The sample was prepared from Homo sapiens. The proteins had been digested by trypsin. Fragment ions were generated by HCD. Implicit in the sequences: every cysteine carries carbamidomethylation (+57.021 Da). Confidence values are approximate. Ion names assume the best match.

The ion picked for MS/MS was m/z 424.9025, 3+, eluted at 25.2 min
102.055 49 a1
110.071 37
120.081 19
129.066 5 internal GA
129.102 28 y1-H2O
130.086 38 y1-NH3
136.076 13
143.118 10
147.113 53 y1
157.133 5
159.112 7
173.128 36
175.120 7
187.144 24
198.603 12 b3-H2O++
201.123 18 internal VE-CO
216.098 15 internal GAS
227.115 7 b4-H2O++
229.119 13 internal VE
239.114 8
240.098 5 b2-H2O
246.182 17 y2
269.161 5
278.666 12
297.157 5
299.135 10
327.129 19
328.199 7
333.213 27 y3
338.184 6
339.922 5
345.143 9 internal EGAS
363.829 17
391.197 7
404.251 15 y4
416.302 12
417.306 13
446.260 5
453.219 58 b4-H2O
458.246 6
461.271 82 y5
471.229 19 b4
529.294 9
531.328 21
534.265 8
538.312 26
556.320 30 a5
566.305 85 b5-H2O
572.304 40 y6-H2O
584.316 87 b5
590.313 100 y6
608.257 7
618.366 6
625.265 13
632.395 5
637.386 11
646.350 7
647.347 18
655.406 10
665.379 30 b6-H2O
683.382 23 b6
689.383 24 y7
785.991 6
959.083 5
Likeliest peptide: EQRGLVEGASVK (confidence 99%)
Molecular formula: C53H93N17O19; Mass error: +1.8 ppm; Matched intensity: 67%; Backbone bonds with an ion: 8 of 11; Protein: Nestin (NES, P48681); Location: 1021-1032; Observed mass: 1271.686 Da; Residues whose order the peaks leave open: E1-G4